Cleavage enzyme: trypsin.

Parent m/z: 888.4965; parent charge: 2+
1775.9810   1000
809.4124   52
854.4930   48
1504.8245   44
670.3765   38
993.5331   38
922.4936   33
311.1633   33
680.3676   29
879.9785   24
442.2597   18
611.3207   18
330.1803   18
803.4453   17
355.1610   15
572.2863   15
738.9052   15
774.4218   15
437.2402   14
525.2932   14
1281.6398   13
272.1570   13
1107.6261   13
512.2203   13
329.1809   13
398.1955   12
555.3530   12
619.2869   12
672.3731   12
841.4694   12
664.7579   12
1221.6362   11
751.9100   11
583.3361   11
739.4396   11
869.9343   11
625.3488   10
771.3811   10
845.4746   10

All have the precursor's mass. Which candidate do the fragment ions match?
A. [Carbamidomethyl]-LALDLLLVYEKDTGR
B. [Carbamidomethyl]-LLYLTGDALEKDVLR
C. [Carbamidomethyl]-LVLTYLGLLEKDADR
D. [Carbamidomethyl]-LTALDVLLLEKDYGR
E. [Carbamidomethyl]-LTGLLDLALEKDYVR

Answer: E

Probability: 90%
Ions assigned: y(3) (437.2402); y(5) (680.3676); y(6) (809.4124); y(7) (922.4936); y(8) (993.5331); y(10) (1221.6362); y(10)^2+ (611.3207); y(13) (1504.8245); y(14)^2+ (803.4453); b(2) (272.1570); b(3) (329.1809); b(4) (442.2597); b(5) (555.3530); b(6) (670.3765); b(8) (854.4930); b(13)^2+ (751.9100); b(3)-18 (311.1633); precursor-17^2+ (879.9785); precursor (1775.9810)